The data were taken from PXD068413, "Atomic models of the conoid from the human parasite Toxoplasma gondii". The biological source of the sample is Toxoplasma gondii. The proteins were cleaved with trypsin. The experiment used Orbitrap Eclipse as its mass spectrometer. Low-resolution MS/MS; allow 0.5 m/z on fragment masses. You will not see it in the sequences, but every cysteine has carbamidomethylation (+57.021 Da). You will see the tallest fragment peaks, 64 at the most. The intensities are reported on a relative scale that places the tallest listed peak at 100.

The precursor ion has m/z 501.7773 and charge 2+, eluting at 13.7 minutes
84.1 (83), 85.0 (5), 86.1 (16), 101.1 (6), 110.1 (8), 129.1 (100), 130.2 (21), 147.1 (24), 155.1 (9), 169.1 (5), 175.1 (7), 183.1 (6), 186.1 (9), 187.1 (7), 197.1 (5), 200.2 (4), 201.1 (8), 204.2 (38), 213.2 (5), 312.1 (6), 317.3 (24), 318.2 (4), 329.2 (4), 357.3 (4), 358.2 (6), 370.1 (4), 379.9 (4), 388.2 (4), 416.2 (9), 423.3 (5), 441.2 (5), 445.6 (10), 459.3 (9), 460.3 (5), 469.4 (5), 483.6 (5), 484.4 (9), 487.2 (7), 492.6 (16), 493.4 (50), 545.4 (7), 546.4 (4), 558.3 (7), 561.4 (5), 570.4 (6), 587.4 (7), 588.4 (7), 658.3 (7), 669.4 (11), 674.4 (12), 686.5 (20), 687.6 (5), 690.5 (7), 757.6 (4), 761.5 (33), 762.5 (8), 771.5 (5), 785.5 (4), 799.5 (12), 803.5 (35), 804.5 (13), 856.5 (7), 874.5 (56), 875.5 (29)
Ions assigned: 147.1 = y1 +K | 204.2 = y2 +G | 317.3 = y3 +L | 416.2 = y4 +V | 545.4 = y5 +E | 674.4 = y6 +E | 803.5 = y7 +E | 874.5 = y8 +A | 200.2 = b2 +KA | 329.2 = b3 +E | 587.4 = b5 +EE | 686.5 = b6 +V | 799.5 = b7 +L | 129.1 = y1-H2O | 186.1 = y2-H2O | 785.5 = y7-H2O | 183.1 = b2-NH3 | 312.1 = b3-NH3 | 441.2 = b4-NH3 | 570.4 = b5-NH3 | 669.4 = b6-NH3 | 101.1 = a1 | 771.5 = a7 | 86.1 = Imm-L/I | 687.6 = b6 13C | 804.5 = y7 13C | 875.5 = y8 13C
What it could be:
1. KAEEEVLGK (very high, 99%)
Modifications: none
Elemental formula: C43H75N11O16
Calculated mass: 1001.5393 Da
Intensity explained: 54%
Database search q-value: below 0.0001
Protein match: Uncharacterized protein (TGME49_228770, S8F1K1)
Position in protein: 233-241
Organism: Toxoplasma gondii
Precursor neutral mass: 1001.540 Da